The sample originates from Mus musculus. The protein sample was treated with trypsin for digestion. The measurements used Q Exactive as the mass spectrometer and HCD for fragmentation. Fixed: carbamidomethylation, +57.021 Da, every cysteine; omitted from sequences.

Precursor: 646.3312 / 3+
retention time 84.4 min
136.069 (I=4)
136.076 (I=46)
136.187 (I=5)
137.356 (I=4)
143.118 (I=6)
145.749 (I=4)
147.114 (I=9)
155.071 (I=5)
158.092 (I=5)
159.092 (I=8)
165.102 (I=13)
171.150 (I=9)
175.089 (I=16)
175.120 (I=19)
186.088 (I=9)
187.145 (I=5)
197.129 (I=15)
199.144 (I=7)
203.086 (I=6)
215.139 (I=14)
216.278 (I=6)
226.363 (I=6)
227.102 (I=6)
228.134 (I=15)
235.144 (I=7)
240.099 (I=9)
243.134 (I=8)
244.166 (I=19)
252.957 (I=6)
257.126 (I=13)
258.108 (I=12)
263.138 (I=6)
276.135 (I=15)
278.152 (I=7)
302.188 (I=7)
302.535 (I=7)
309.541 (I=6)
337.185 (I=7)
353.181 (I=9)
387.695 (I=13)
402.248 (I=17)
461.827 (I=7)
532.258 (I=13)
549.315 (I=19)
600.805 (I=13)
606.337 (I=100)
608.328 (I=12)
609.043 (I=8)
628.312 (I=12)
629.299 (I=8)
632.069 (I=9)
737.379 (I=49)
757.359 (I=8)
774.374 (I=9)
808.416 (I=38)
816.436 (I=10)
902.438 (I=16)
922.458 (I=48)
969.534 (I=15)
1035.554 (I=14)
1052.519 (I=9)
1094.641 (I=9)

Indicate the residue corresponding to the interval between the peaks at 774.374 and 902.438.
The interval measures 128.064 and matches glutamine (Q), residue mass 128.059.

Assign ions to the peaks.
158.09: y1-NH3
175.09: internal AM-CO
175.12: y1
186.09: internal NA
203.09: internal AM
215.14: internal LE-CO
228.13: internal LN
240.10: internal EQ-H2O
243.13: internal LE
257.13: internal QQ
258.11: internal EQ
276.14: b2
402.25: y3
532.26: b4
549.32: y4
606.34: y5
628.31: b5-NH3
737.38: y6
757.36: b6-NH3
774.37: b6
808.42: y7
902.44: b7
922.46: y8

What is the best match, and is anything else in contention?
FQQQLEQLNAMGFLNR
Chance of being right: 0.99

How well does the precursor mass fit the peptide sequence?
Referenced to the computed m/z of 646.3281, the error is +4.8 ppm.

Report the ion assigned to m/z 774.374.
The identity of the m/z 774.374 peak is b6: the first 6 residues (FQQQLE), charge 1+.

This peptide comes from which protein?
Ubiquilin-2 (Ubqln2, Q9QZM0), residues 596 to 611.

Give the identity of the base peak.
m/z: 606.337 | Ion: y5 | Description: the last 5 residues (GFLNR), charge 1+